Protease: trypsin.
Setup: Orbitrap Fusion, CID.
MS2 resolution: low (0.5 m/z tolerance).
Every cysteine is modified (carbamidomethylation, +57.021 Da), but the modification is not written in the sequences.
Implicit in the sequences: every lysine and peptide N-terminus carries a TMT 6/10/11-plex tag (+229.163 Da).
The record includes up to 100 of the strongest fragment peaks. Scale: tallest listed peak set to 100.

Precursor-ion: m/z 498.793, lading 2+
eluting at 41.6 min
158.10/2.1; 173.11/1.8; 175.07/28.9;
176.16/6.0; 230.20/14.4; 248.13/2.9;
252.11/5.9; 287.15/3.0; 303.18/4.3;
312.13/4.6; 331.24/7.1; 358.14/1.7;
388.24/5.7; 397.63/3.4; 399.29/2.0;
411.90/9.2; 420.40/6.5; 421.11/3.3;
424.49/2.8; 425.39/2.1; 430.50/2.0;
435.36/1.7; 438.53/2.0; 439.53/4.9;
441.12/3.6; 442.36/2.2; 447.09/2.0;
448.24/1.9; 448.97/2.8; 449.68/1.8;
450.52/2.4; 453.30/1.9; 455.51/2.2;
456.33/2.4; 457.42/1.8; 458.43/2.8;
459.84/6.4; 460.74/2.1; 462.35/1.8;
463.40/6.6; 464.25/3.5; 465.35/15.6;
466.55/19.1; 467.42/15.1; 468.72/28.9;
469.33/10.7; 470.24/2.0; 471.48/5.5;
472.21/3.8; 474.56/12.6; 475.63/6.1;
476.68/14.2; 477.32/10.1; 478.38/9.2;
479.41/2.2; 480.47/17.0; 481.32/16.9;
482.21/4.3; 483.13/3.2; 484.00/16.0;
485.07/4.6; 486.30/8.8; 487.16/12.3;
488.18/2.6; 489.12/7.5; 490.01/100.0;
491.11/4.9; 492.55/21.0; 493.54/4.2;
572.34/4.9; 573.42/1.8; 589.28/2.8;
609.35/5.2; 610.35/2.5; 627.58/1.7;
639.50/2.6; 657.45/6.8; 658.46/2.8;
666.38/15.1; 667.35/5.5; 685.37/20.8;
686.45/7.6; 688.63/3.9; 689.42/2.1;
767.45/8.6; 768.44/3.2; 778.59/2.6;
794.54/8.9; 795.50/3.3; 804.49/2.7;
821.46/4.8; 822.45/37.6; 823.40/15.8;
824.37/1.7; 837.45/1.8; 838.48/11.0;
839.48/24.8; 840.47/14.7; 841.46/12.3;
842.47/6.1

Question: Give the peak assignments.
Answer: 175.07 is y1 +R | 312.13 is y2 +H | 609.35 is y5 +PSL | 666.38 is y6 +G | 331.24 is b1 +T | 388.24 is b2 +G | 572.34 is b4 +PS | 685.37 is b5 +L | 822.45 is b6 +H | 411.90 is b6 2+ | 158.10 is y1-NH3 | 804.49 is b6-H2O | 303.18 is a1 | 490.01 is precursor-H2O 2+ | 573.42 is b4 13C | 610.35 is y5 13C | 686.45 is b5 13C | 823.40 is b6 13C

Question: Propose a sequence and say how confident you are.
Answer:
* TGPSLHR (prob. 0.90)

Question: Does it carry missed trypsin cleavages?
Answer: No missed cleavages.

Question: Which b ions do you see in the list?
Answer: b1, b2, b4, b5 and b6.

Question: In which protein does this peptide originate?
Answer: Signal-induced proliferation-associated 1-like protein 1 (SIPA1L1, O43166), residues 198 to 204.